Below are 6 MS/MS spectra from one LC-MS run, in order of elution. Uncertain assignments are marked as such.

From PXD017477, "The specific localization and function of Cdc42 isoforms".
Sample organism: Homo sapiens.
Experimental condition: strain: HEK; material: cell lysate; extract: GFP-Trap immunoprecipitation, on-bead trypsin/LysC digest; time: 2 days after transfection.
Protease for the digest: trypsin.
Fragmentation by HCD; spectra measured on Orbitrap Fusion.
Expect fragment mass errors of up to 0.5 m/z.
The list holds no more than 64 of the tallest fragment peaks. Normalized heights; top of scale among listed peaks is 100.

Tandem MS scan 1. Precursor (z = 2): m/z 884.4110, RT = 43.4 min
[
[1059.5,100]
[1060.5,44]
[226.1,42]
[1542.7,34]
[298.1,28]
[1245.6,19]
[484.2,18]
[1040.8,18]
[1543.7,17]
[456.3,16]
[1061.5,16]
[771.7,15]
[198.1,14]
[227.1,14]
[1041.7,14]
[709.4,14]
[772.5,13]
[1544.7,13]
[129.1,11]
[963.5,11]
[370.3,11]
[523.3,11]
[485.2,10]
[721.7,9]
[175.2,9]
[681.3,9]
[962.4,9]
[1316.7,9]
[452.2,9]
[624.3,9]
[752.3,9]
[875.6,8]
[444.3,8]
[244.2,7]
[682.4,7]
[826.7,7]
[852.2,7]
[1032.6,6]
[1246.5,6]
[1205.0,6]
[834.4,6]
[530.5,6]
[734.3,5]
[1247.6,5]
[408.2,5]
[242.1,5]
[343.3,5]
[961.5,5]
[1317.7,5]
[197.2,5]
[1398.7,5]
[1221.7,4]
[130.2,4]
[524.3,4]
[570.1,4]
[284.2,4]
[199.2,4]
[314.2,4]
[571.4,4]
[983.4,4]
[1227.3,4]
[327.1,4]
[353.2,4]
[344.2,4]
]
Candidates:
#1 PQPEAWPGASCAETPAR	0.90
Peaks accounted for:
[
[1059.5,100] = y11
[1060.5,44] = y11 iso1
[226.1,42] = b2
[1542.7,34] = y15
[298.1,28] = unassigned
[1245.6,19] = y12
[484.2,18] = unassigned
[1040.8,18] = unassigned
[1543.7,17] = y15 iso1
[456.3,16] = unassigned
[1061.5,16] = unassigned
[771.7,15] = unassigned
[198.1,14] = a2
[227.1,14] = unassigned
[1041.7,14] = unassigned
[709.4,14] = b6
[772.5,13] = unassigned
[1544.7,13] = unassigned
[129.1,11] = unassigned
[963.5,11] = unassigned
[370.3,11] = unassigned
[523.3,11] = b5
[485.2,10] = unassigned
[721.7,9] = unassigned
[175.2,9] = y1
[681.3,9] = a6
[962.4,9] = y10
[1316.7,9] = y13
[452.2,9] = b4
[624.3,9] = unassigned
[752.3,9] = unassigned
[875.6,8] = p-18^2+
[444.3,8] = y4
[244.2,7] = unassigned
[682.4,7] = unassigned
[826.7,7] = unassigned
[852.2,7] = unassigned
[1032.6,6] = unassigned
[1246.5,6] = y12 iso1
[1205.0,6] = unassigned
[834.4,6] = y8
[530.5,6] = y11^2+
[734.3,5] = unassigned
[1247.6,5] = unassigned
[408.2,5] = unassigned
[242.1,5] = unassigned
[343.3,5] = y3
[961.5,5] = unassigned
[1317.7,5] = y13 iso1
[197.2,5] = unassigned
[1398.7,5] = unassigned
[1221.7,4] = unassigned
[130.2,4] = unassigned
[524.3,4] = b5 iso1
[570.1,4] = unassigned
[284.2,4] = unassigned
[199.2,4] = unassigned
[314.2,4] = unassigned
[571.4,4] = unassigned
[983.4,4] = unassigned
[1227.3,4] = unassigned
[327.1,4] = unassigned
[353.2,4] = unassigned
[344.2,4] = unassigned
]

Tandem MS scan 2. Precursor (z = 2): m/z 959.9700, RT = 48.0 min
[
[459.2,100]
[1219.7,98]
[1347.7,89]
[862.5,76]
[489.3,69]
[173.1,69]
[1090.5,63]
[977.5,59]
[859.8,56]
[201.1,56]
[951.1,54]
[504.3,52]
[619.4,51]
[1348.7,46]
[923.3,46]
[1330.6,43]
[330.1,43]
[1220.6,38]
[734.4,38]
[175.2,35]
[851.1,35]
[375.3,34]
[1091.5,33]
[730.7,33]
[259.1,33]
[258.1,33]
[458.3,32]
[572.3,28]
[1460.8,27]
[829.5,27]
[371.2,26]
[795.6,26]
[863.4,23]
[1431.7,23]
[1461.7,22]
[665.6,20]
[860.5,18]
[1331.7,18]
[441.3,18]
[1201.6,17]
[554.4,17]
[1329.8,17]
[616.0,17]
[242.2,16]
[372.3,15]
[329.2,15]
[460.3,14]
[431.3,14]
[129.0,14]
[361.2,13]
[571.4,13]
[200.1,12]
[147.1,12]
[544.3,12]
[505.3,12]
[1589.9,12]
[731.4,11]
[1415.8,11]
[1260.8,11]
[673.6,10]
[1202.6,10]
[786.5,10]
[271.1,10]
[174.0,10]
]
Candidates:
#1 SIQ(+0.98)EIQELDKDDESLR	0.98
Molecular formula: C79H131N21O34
Peaks accounted for:
[
[459.2,100] = b4
[1219.7,98] = y10
[1347.7,89] = y11
[862.5,76] = y7
[489.3,69] = y8^2+
[173.1,69] = a2
[1090.5,63] = y9
[977.5,59] = y8
[859.8,56] = unassigned
[201.1,56] = b2
[951.1,54] = p-18^2+
[504.3,52] = y4
[619.4,51] = y5
[1348.7,46] = y11 iso1
[923.3,46] = unassigned
[1330.6,43] = unassigned
[330.1,43] = b3
[1220.6,38] = y10 iso1
[734.4,38] = y6
[175.2,35] = y1
[851.1,35] = unassigned
[375.3,34] = y3
[1091.5,33] = y9 iso1
[730.7,33] = y12^2+
[259.1,33] = unassigned
[258.1,33] = unassigned
[458.3,32] = unassigned
[572.3,28] = b5
[1460.8,27] = y12
[829.5,27] = b7
[371.2,26] = unassigned
[795.6,26] = y13^2+
[863.4,23] = y7 iso1
[1431.7,23] = unassigned
[1461.7,22] = y12 iso1
[665.6,20] = unassigned
[860.5,18] = unassigned
[1331.7,18] = unassigned
[441.3,18] = b4-18
[1201.6,17] = y10-18
[554.4,17] = b5-18
[1329.8,17] = unassigned
[616.0,17] = unassigned
[242.2,16] = unassigned
[372.3,15] = unassigned
[329.2,15] = unassigned
[460.3,14] = b4 iso1
[431.3,14] = a4
[129.0,14] = unassigned
[361.2,13] = unassigned
[571.4,13] = unassigned
[200.1,12] = unassigned
[147.1,12] = unassigned
[544.3,12] = a5
[505.3,12] = y4 iso1
[1589.9,12] = y13
[731.4,11] = unassigned
[1415.8,11] = b12
[1260.8,11] = unassigned
[673.6,10] = unassigned
[1202.6,10] = unassigned
[786.5,10] = y13-18^2+
[271.1,10] = unassigned
[174.0,10] = unassigned
]

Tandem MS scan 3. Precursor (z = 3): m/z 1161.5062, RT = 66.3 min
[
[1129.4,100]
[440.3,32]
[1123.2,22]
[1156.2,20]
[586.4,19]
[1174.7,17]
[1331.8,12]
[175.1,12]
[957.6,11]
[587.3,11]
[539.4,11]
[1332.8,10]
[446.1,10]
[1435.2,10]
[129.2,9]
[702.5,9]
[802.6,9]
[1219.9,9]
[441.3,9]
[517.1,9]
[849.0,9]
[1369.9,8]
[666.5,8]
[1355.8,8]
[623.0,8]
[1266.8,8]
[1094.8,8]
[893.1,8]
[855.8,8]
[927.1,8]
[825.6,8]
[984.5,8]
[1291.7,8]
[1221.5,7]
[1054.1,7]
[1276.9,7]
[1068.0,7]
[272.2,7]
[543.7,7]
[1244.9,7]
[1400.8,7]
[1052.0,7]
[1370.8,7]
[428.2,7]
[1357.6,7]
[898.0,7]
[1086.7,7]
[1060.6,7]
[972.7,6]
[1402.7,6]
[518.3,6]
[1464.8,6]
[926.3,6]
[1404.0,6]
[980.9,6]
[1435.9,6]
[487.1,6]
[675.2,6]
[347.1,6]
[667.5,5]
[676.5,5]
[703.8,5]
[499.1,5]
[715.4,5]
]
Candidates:
#1 DSQDASAEQSDHDDEVAS(+79.97)LASASGGFGTKVPAPR	0.45
#2 DSQDASAEQS(+79.97)DHDDEVASLASASGGFGTKVPAPR	0.35
#3 DSQDAS(+79.97)AEQSDHDDEVASLASASGGFGTKVPAPR	0.05
Peaks accounted for for the first candidate:
[
[1129.4,100] = unassigned
[440.3,32] = y4
[1123.2,22] = y33^3+
[1156.2,20] = unassigned
[586.4,19] = unassigned
[1174.7,17] = unassigned
[1331.8,12] = y14
[175.1,12] = y1
[957.6,11] = unassigned
[587.3,11] = unassigned
[539.4,11] = y5
[1332.8,10] = y14 iso1
[446.1,10] = b4
[1435.2,10] = y29-98^2+
[129.2,9] = unassigned
[702.5,9] = unassigned
[802.6,9] = unassigned
[1219.9,9] = unassigned
[441.3,9] = y4 iso1
[517.1,9] = b5
[849.0,9] = unassigned
[1369.9,8] = unassigned
[666.5,8] = y14^2+
[1355.8,8] = y27-98^2+
[623.0,8] = y13^2+
[1266.8,8] = unassigned
[1094.8,8] = unassigned
[893.1,8] = unassigned
[855.8,8] = unassigned
[927.1,8] = y19^2+
[825.6,8] = y8
[984.5,8] = b18^2+
[1291.7,8] = unassigned
[1221.5,7] = unassigned
[1054.1,7] = unassigned
[1276.9,7] = unassigned
[1068.0,7] = unassigned
[272.2,7] = y2
[543.7,7] = unassigned
[1244.9,7] = unassigned
[1400.8,7] = unassigned
[1052.0,7] = unassigned
[1370.8,7] = unassigned
[428.2,7] = b4-18
[1357.6,7] = unassigned
[898.0,7] = unassigned
[1086.7,7] = y11
[1060.6,7] = unassigned
[972.7,6] = y9
[1402.7,6] = y15
[518.3,6] = unassigned
[1464.8,6] = unassigned
[926.3,6] = unassigned
[1404.0,6] = unassigned
[980.9,6] = unassigned
[1435.9,6] = unassigned
[487.1,6] = unassigned
[675.2,6] = b7
[347.1,6] = unassigned
[667.5,5] = unassigned
[676.5,5] = unassigned
[703.8,5] = unassigned
[499.1,5] = unassigned
[715.4,5] = unassigned
]

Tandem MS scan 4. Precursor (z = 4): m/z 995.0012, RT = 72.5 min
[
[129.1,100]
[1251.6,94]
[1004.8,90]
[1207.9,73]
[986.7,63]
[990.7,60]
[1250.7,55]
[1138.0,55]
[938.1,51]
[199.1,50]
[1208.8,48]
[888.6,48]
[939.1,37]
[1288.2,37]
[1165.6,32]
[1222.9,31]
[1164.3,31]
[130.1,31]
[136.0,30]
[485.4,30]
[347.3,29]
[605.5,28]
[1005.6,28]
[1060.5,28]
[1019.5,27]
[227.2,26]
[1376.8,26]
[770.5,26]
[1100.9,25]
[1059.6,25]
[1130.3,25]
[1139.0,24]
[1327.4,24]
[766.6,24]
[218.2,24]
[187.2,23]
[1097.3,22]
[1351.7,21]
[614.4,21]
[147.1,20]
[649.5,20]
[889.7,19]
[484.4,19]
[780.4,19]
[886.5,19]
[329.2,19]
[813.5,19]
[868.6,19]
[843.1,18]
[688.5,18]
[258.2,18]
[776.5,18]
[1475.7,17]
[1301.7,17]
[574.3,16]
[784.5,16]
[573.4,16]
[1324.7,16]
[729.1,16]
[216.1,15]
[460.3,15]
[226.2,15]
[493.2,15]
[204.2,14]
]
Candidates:
#1 ILKEEQELYQKEGLGVNEVHYVDNQDCIDLIEAK via the M+2 peak	0.85
Peaks accounted for:
[
[129.1,100] = y1-18
[1251.6,94] = unassigned
[1004.8,90] = unassigned
[1207.9,73] = y31^3+
[986.7,63] = b17^2+
[990.7,60] = unassigned
[1250.7,55] = b21^2+ or y32^3+
[1138.0,55] = y20^2+
[938.1,51] = unassigned
[199.1,50] = a2
[1208.8,48] = unassigned
[888.6,48] = y15^2+
[939.1,37] = unassigned
[1288.2,37] = y33^3+
[1165.6,32] = unassigned
[1222.9,31] = y22^2+
[1164.3,31] = unassigned
[130.1,31] = unassigned
[136.0,30] = immonium Y
[485.4,30] = unassigned
[347.3,29] = y3
[605.5,28] = unassigned
[1005.6,28] = unassigned
[1060.5,28] = unassigned
[1019.5,27] = y9
[227.2,26] = b2
[1376.8,26] = y12
[770.5,26] = unassigned
[1100.9,25] = b19^2+
[1059.6,25] = y18^2+
[1130.3,25] = unassigned
[1139.0,24] = unassigned
[1327.4,24] = unassigned
[766.6,24] = b12^2+
[218.2,24] = y2
[187.2,23] = unassigned
[1097.3,22] = unassigned
[1351.7,21] = unassigned
[614.4,21] = unassigned
[147.1,20] = y1
[649.5,20] = unassigned
[889.7,19] = unassigned
[484.4,19] = b4
[780.4,19] = unassigned
[886.5,19] = y8-18
[329.2,19] = y3-18
[813.5,19] = unassigned
[868.6,19] = unassigned
[843.1,18] = unassigned
[688.5,18] = y6
[258.2,18] = unassigned
[776.5,18] = unassigned
[1475.7,17] = y13
[1301.7,17] = unassigned
[574.3,16] = unassigned
[784.5,16] = y7-17
[573.4,16] = y5
[1324.7,16] = unassigned
[729.1,16] = unassigned
[216.1,15] = unassigned
[460.3,15] = y4
[226.2,15] = unassigned
[493.2,15] = unassigned
[204.2,14] = unassigned
]

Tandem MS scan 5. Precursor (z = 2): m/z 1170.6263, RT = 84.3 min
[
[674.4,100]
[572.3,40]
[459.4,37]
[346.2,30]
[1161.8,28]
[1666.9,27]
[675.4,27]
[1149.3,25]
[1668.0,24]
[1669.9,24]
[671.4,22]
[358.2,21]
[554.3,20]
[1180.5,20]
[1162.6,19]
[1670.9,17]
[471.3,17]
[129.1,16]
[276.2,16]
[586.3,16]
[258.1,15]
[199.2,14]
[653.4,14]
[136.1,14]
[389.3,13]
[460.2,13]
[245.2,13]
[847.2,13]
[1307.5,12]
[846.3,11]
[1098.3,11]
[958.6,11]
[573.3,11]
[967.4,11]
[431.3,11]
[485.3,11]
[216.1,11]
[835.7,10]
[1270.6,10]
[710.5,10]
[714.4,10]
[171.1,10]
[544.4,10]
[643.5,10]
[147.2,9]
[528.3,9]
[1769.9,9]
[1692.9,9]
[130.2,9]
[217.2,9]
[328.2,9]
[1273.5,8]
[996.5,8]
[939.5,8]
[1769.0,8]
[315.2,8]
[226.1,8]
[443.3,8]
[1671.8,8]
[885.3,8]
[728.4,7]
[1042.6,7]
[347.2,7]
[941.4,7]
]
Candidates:
#1 TPFLLVGTQIDLRDD(-18.01)PSTIEK	0.35
#2 TPFLLVGTQIDLRD(-18.01)DPSTIEK	0.35
#3 TPFLLVGTQID(-18.01)LRDDPSTIEK	0.15
Peaks accounted for for the first candidate:
[
[674.4,100] = y6
[572.3,40] = b5
[459.4,37] = b4
[346.2,30] = b3
[1161.8,28] = p-18^2+
[1666.9,27] = b15
[675.4,27] = y6 iso1
[1149.3,25] = unassigned
[1668.0,24] = b15 iso1
[1669.9,24] = y15
[671.4,22] = b6
[358.2,21] = unassigned
[554.3,20] = b5-18
[1180.5,20] = unassigned
[1162.6,19] = unassigned
[1670.9,17] = y15 iso1
[471.3,17] = unassigned
[129.1,16] = y1-18
[276.2,16] = y2
[586.3,16] = unassigned
[258.1,15] = y2-18
[199.2,14] = b2
[653.4,14] = b6-18
[136.1,14] = unassigned
[389.3,13] = y3
[460.2,13] = b4 iso1
[245.2,13] = unassigned
[847.2,13] = unassigned
[1307.5,12] = unassigned
[846.3,11] = unassigned
[1098.3,11] = unassigned
[958.6,11] = unassigned
[573.3,11] = b5 iso1
[967.4,11] = unassigned
[431.3,11] = a4
[485.3,11] = unassigned
[216.1,11] = unassigned
[835.7,10] = y15^2+
[1270.6,10] = y11
[710.5,10] = b7-18
[714.4,10] = unassigned
[171.1,10] = a2
[544.4,10] = a5
[643.5,10] = a6
[147.2,9] = y1
[528.3,9] = unassigned
[1769.9,9] = y16 iso1
[1692.9,9] = unassigned
[130.2,9] = unassigned
[217.2,9] = unassigned
[328.2,9] = b3-18
[1273.5,8] = unassigned
[996.5,8] = unassigned
[939.5,8] = b9-18
[1769.0,8] = y16
[315.2,8] = unassigned
[226.1,8] = unassigned
[443.3,8] = unassigned
[1671.8,8] = unassigned
[885.3,8] = y16^2+
[728.4,7] = b7
[1042.6,7] = unassigned
[347.2,7] = unassigned
[941.4,7] = y17^2+
]

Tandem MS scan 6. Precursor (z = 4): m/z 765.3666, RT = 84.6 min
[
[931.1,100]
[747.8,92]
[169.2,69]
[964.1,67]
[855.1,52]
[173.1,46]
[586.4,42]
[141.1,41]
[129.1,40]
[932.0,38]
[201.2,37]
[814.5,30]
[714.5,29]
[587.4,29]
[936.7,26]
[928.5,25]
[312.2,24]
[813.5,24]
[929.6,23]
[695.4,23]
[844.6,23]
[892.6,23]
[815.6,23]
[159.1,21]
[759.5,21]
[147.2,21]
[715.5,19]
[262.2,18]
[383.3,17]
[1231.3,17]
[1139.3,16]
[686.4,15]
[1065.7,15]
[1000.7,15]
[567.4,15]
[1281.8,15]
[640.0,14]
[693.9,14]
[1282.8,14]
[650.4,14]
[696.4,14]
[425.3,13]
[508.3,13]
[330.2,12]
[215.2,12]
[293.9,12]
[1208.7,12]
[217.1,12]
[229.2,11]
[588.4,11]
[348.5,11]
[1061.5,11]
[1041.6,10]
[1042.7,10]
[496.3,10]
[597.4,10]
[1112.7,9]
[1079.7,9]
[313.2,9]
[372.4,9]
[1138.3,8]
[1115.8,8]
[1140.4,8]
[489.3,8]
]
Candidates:
#1 APVDITGQFEKWGEEEAELN(+0.98)KNFYDK	0.40
#2 APVDITGQFEKWGEEEAELNKNFYDK via the M+1 peak	0.40
#3 APVDITGQFEKWGEEEAELNKN(+0.98)FYDK	0.05
Peaks accounted for for the first candidate:
[
[931.1,100] = y23^3+
[747.8,92] = unassigned
[169.2,69] = b2
[964.1,67] = y24^3+
[855.1,52] = y21^3+
[173.1,46] = unassigned
[586.4,42] = y9^2+
[141.1,41] = a2
[129.1,40] = y1-18
[932.0,38] = unassigned
[201.2,37] = unassigned
[814.5,30] = y6
[714.5,29] = unassigned
[587.4,29] = unassigned
[936.7,26] = unassigned
[928.5,25] = unassigned
[312.2,24] = unassigned
[813.5,24] = unassigned
[929.6,23] = unassigned
[695.4,23] = unassigned
[844.6,23] = unassigned
[892.6,23] = unassigned
[815.6,23] = unassigned
[159.1,21] = immonium W
[759.5,21] = unassigned
[147.2,21] = y1
[715.5,19] = unassigned
[262.2,18] = y2
[383.3,17] = b4
[1231.3,17] = unassigned
[1139.3,16] = y18^2+
[686.4,15] = y5
[1065.7,15] = y17^2+ or b19^2+
[1000.7,15] = unassigned
[567.4,15] = unassigned
[1281.8,15] = unassigned
[640.0,14] = unassigned
[693.9,14] = unassigned
[1282.8,14] = unassigned
[650.4,14] = unassigned
[696.4,14] = unassigned
[425.3,13] = y3
[508.3,13] = unassigned
[330.2,12] = unassigned
[215.2,12] = unassigned
[293.9,12] = unassigned
[1208.7,12] = unassigned
[217.1,12] = unassigned
[229.2,11] = unassigned
[588.4,11] = unassigned
[348.5,11] = unassigned
[1061.5,11] = unassigned
[1041.6,10] = b10-17
[1042.7,10] = unassigned
[496.3,10] = b5
[597.4,10] = b6
[1112.7,9] = unassigned
[1079.7,9] = unassigned
[313.2,9] = unassigned
[372.4,9] = unassigned
[1138.3,8] = unassigned
[1115.8,8] = unassigned
[1140.4,8] = unassigned
[489.3,8] = unassigned
]